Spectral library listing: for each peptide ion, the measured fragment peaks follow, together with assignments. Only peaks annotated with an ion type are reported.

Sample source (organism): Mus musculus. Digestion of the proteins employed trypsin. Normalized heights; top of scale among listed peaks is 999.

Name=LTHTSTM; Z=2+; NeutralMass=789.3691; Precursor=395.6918
#Mass INTENSITY label
104.053 450 M immonium
110.072 294 H immonium
150.058 999 y1
187.144 187 a2
189.087 25 TS internal
211.119 30 TH-CO internal
215.139 75 b2
221.103 39 TH-H2O internal
233.096 28 y2-H2O
239.113 299 TH internal
251.105 123 y2
261.635 33 b5-H2O^2
312.163 28 b6-H2O^2
322.153 21 THT-H2O internal
334.188 35 b3-H2O
340.161 118 THT internal
352.198 163 b3
425.250 23 a4
427.194 38 THTS internal
435.235 49 b4-H2O
453.246 138 b4
522.266 171 b5-H2O
576.245 28 y5
613.332 24 a6
623.317 200 b6-H2O
641.320 56 b6
677.293 50 y6
$$$$
Confidence: almost certain, 98%

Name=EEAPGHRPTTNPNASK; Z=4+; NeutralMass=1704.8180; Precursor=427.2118
#Mass INTENSITY label
102.055 259 a1
110.072 343 H immonium
129.102 999 y1-H2O
130.087 305 y1-NH3
147.113 476 y1
216.135 120 y2-H2O
226.118 107 APG internal
231.097 124 a2
234.144 425 y2
241.081 372 b2-H2O
250.129 189 y5-NH3^2
258.642 881 y5^2
259.091 96 b2
283.139 133 PNA internal
287.169 71 y3-H2O
305.183 532 y3
312.118 105 b3-H2O
370.171 96 PNAS internal
402.198 212 y4-NH3
419.225 523 y4
422.710 106 precursor-H2O^4
459.571 244 y13^3
465.234 69 y9^2
479.228 219 b9-H2O^2
499.250 192 y5-NH3
516.276 408 y5
529.757 246 b10-H2O^2
586.774 734 b11-H2O^2
595.777 70 b11^2
640.331 138 y12^2
759.354 95 b7-H2O
$$$$
Confidence: almost certain, 99%

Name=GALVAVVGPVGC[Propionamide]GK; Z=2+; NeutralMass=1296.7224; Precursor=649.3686
#Mass INTENSITY label
101.071 108 a2
129.066 51 b2
129.102 369 y1-H2O
130.086 124 y1-NH3
147.113 185 y1
204.133 95 y2
242.150 614 b3
254.150 57 VGP internal
270.180 65 VAV internal
284.196 46 ALV internal
313.223 102 a4
327.203 48 AVVG internal
341.218 162 b4
353.220 69 VVGP internal
378.179 124 y3
384.261 139 a5
412.254 335 b5
435.201 368 y4
483.327 78 a6
511.323 188 b6
585.337 82 y12^2
631.320 408 y6
688.344 999 y7
787.412 665 y8
886.482 319 y9
957.519 494 y10
$$$$
Confidence: highly likely, 90%

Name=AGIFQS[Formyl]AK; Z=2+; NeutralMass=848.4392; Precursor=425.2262
#Mass INTENSITY label
101.071 99 a2
120.081 258 F immonium
129.066 132 b2
129.102 91 y1-H2O
130.086 33 y1-NH3
143.118 167 GI-CO internal
147.113 77 y1
171.112 24 GI internal
200.139 12 y2-H2O
214.154 20 a3
218.150 53 y2
224.137 12 b3-H2O
233.165 91 IF-CO internal
242.150 90 b3
244.091 10 QS[Formyl] internal
261.159 27 IF internal
276.134 145 FQ internal
296.141 15 y5-NH3^2
304.655 54 y5^2
315.130 16 QS[Formyl]A internal
315.166 130 y3-H2O
318.181 13 GIF internal
333.177 171 y3
361.196 27 y6^2
389.216 20 b4
391.161 67 FQS[Formyl] internal
443.224 64 y4-H2O
444.208 133 y4-NH3
461.235 208 y4
591.273 23 y5-NH3
608.303 999 y5
721.387 117 y6
778.408 254 y7
$$$$
Confidence: highly likely, 90%